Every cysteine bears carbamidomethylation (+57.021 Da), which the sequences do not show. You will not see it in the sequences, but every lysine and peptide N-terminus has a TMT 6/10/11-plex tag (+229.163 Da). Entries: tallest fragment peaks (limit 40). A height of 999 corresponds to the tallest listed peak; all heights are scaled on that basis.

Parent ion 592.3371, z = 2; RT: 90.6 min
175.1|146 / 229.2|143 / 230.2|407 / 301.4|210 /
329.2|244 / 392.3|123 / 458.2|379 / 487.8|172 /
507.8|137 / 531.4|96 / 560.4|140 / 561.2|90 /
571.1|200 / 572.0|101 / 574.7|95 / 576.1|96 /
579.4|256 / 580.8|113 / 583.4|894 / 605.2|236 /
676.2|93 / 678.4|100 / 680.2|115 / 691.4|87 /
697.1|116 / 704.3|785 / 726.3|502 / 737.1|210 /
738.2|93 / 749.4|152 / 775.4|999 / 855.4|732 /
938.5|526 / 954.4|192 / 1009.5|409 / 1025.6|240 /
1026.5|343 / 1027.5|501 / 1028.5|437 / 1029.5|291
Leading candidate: VEFVAYAR, probability 99%
PTMs: only the fixed ones | Formula: C53[13C]4H87N12[15N]O14 | Precursor error: -0.3 ppm | Intensity explained: 52% | Backbone bonds with an ion: 7 of 7 | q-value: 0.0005 | Protein match: Leucine-rich repeat-containing protein 16 (PAPYR_6474, A0ABQ8UF81) | Protein positions: 162-169 | Measured neutral mass: 1182.660 Da
Matched peaks:
175.1|146 "y1" / 229.2|143 "unassigned" / 230.2|407 "unassigned" / 301.4|210 "unassigned" /
329.2|244 "b1" / 392.3|123 "unassigned" / 458.2|379 "b2" / 487.8|172 "unassigned" /
507.8|137 "unassigned" / 531.4|96 "unassigned" / 560.4|140 "unassigned" / 561.2|90 "unassigned" /
571.1|200 "unassigned" / 572.0|101 "unassigned" / 574.7|95 "unassigned" / 576.1|96 "unassigned" /
579.4|256 "unassigned" / 580.8|113 "unassigned" / 583.4|894 "precursor-H2O^2+" / 605.2|236 "b3" /
676.2|93 "unassigned" / 678.4|100 "unassigned" / 680.2|115 "unassigned" / 691.4|87 "unassigned" /
697.1|116 "unassigned" / 704.3|785 "b4" / 726.3|502 "y6" / 737.1|210 "unassigned" /
738.2|93 "unassigned" / 749.4|152 "unassigned" / 775.4|999 "b5" / 855.4|732 "y7" /
938.5|526 "b6" / 954.4|192 "unassigned" / 1009.5|409 "b7" / 1025.6|240 "unassigned" /
1026.5|343 "unassigned" / 1027.5|501 "unassigned" / 1028.5|437 "unassigned" / 1029.5|291 "unassigned"

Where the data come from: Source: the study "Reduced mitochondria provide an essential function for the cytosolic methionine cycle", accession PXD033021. Source species: Paratrimastix pyriformis. The sample: material: cells; tmt channels: differential centrifugation subcellular fractions (LOPIT). Peptides were produced with trypsin as the protease. Note that the data were acquired on Orbitrap Fusion with CID fragmentation. MS2 resolution: low (0.5 m/z tolerance).